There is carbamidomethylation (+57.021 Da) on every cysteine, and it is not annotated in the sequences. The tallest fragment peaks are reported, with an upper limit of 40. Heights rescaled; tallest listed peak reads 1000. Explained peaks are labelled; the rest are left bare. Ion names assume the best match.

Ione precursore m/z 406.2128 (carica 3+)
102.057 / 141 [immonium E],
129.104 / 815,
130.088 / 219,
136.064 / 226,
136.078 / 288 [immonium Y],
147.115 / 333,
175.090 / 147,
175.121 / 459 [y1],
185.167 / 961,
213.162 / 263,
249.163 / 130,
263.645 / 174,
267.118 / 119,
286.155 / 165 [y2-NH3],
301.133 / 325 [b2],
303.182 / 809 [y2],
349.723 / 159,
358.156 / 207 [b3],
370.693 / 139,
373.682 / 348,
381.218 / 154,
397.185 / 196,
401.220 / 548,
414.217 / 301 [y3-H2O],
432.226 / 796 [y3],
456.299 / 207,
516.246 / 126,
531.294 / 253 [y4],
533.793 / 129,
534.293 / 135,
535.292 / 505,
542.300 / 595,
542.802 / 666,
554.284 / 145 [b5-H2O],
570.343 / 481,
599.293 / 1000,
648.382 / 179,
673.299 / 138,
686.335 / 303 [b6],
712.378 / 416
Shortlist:
* YHGLTNVEQR [high]
Modifications: none
Formula: C52H81N17O17
Precursor error: +13.9 ppm
Share of listed intensity explained: 31%
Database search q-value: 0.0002
Measured neutral mass: 1215.617 Da
Residues the ladder does not order: Y1-H2, L4-N6

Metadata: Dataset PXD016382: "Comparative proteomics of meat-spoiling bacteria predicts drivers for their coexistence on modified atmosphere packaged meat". Sample conditions: material: bacterial cells; medium: meat simulation medium; time: exponential growth phase. Enzyme: trypsin. Fragmentation was carried out by HCD, with Q Exactive HF-X as the instrument.